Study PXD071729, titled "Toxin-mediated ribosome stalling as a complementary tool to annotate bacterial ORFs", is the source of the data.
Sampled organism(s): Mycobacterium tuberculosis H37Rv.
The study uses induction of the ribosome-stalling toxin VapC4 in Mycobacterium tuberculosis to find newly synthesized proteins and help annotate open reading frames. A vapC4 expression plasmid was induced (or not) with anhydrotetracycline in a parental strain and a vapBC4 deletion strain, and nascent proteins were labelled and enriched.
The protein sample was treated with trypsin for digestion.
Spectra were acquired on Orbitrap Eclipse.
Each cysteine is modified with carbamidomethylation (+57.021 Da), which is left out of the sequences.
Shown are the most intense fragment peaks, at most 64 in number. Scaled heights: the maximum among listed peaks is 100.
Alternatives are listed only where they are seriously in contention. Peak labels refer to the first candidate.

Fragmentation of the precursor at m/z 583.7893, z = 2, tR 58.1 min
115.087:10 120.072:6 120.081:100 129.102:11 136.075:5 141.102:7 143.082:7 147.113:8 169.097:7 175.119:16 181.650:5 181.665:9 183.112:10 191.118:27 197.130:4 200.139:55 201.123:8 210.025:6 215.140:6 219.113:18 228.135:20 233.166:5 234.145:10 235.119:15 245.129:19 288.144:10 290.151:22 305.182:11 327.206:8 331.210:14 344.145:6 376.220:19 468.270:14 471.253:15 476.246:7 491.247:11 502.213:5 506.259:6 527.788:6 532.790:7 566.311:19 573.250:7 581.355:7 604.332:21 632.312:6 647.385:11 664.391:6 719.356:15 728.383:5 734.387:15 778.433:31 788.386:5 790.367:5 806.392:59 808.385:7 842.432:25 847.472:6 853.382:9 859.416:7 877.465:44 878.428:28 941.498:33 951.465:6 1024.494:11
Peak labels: [(115.087, "a2"), (120.081, "imm(F)"), (129.102, "y1-18"), (143.082, "b2"), (147.113, "y1"), (234.145, "y2"), (290.151, "b3"), (305.182, "y3"), (344.145, "int. DLD"), (376.220, "y4"), (491.247, "y5"), (604.332, "y6"), (719.356, "y7"), (788.386, "y8-18"), (806.392, "y8"), (859.416, "y9-18"), (1024.494, "y10")]
Peptide candidates:
#1 AAFASDLDAASK, 99%
Mods: none
Mass error: +2.2 ppm
Intensity explained: 35%
Backbone bonds with an ion: 10 of 11
From protein: ATP synthase subunit alpha (atpA, P9WPU7)
Taxon: Mycobacterium tuberculosis